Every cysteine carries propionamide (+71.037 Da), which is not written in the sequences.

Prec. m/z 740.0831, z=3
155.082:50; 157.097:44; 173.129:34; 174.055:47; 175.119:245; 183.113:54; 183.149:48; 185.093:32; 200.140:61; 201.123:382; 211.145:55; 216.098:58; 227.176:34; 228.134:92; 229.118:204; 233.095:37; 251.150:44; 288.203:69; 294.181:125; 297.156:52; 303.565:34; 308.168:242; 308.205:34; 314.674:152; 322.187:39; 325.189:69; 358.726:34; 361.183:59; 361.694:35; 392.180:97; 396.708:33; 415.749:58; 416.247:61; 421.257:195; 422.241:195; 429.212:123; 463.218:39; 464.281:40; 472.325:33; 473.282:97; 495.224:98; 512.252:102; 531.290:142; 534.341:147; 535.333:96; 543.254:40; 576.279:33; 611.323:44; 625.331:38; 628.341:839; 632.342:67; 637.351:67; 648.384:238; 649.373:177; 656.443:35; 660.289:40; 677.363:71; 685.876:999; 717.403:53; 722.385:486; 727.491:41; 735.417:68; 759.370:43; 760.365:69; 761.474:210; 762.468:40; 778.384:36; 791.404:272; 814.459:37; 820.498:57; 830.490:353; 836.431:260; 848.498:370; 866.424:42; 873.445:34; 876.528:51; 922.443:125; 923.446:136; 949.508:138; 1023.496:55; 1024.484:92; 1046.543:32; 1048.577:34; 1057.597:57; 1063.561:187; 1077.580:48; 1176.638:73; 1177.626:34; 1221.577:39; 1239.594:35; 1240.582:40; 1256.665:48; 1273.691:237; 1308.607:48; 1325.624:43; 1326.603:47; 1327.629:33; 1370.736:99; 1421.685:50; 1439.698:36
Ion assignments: {"294.181": "y2 +FK", "512.252": "y3 +W[+31.9898]", "625.331": "y4 +L", "722.385": "y5 +P", "361.694": "y5²⁺", "836.431": "y6 +N", "949.508": "y7 +L", "1063.561": "y8 +N", "1176.638": "y9 +L", "1273.691": "y10 +P", "637.351": "y10²⁺", "1370.736": "y11 +P", "685.876": "y11²⁺", "308.168": "b3 +VAH", "421.257": "b4 +I", "534.341": "b5 +L", "648.384": "b6 +N", "761.474": "b7 +L", "848.498": "b8 +S", "473.282": "b9²⁺ +P", "495.224": "y3-NH3", "1046.543": "y8-NH3", "1256.665": "y10-NH3", "677.363": "y11-NH3²⁺", "830.490": "b8-H2O", "415.749": "b8-H2O²⁺", "416.247": "b8-NH3²⁺", "464.281": "b9-H2O²⁺", "820.498": "a8", "157.097": "int(SP-CO)", "173.129": "int(LS-CO)", "183.113": "int(LS-H2O)", "183.149": "int(PL-CO)", "185.093": "int(SP)", "200.140": "int(LN-CO)", "201.123": "int(LS)", "211.145": "int(PL)", "227.176": "int(IL)", "228.134": "int(LN)", "251.150": "int(HI)", "322.187": "int(AHI)", "325.189": "int(PLN)", "422.241": "int(PPLN)", "429.212": "int(PLW[+31.9898])", "543.254": "int(NPLW[+31.9898])", "576.279": "int(PLW[+31.9898]F)"}
Rank 1: VAHILNLSPPLNLNPLW[+31.9898]FK, 0.90
Mods: dioxidation on W17
Formula: C106H164N26O26
Calculated mass: 2217.2310 Da
Intensity explained: 59%
Backbone bonds with an ion: 15 of 18
Protein match: Hydroxysteroid dehydrogenase-like protein 2 (HSDL2, A4FUZ6)
Order not shown by the fragments: V1-H3, F18-K19

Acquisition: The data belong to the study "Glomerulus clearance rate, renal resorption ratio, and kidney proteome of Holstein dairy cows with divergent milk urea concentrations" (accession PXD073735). The analysed material came from Bos taurus. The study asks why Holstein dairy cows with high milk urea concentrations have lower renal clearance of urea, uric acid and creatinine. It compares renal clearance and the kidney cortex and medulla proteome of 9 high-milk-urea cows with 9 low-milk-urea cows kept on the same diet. Experimental condition: strain: German Holstein; material: kidney cortex and medulla; medium: total mixed ration, 15% crude protein. Digested with trypsin. The mass spectrometer used for acquisition was Q Exactive HF.